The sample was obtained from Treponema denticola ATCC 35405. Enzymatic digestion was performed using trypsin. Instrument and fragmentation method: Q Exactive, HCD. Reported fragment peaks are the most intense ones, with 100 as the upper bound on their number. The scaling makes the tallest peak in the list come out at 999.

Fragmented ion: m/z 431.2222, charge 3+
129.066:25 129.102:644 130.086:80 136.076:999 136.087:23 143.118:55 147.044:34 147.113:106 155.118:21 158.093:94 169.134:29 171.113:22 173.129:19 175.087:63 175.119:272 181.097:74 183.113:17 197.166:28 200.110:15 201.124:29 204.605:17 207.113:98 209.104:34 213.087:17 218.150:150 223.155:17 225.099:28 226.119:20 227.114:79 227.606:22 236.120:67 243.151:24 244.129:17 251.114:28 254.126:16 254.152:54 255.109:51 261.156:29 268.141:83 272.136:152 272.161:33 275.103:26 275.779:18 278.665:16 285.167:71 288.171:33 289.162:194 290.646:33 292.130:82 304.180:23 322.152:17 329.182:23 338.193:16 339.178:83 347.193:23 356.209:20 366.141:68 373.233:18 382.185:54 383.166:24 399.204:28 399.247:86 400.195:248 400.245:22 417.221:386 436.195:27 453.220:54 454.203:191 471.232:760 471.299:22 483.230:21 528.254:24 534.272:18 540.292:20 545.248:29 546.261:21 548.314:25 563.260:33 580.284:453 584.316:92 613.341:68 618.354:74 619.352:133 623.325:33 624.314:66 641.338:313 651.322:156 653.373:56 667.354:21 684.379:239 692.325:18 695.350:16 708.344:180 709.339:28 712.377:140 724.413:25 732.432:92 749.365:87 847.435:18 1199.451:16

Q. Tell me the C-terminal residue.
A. It is arginine (R).

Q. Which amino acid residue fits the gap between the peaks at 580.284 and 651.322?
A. The difference is 71.038, which corresponds to alanine (A), residue mass 71.037.

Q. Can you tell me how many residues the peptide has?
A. It contains 11 residues.

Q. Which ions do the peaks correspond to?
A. int(GA) = 129.066; Imm-Y = 136.076; int(LG-CO) = 143.118; y1-NH3+ = 158.093; int(LG) = 171.113; y1+ = 175.119; b4-H2O++ = 227.114; b4-NH3++ = 227.606; b4++ = 236.120; b2-NH3+ = 268.141; y2-NH3+ = 272.136; b2+ = 285.167; y2+ = 289.162; y4++ = 290.646; int(YQ) = 292.130; b3-H2O+ = 338.193; b3-NH3+ = 339.178; y3-NH3+ = 400.195; y3+ = 417.221; b4-H2O+ = 453.220; b4-NH3+ = 454.203; b4+ = 471.232; y4-NH3+ = 563.260; y4+ = 580.284; b5+ = 584.316; a6+ = 613.341; b6-H2O+ = 623.325; b6-NH3+ = 624.314; b6+ = 641.338; y5+ = 651.322; a7+ = 684.379; b7-NH3+ = 695.350; y6+ = 708.344; b7+ = 712.377

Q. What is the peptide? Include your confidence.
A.
1. QRADLGAYQNR - 0.99

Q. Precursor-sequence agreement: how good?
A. Compared with the calculated m/z (431.2216), the error amounts to +1.4 ppm.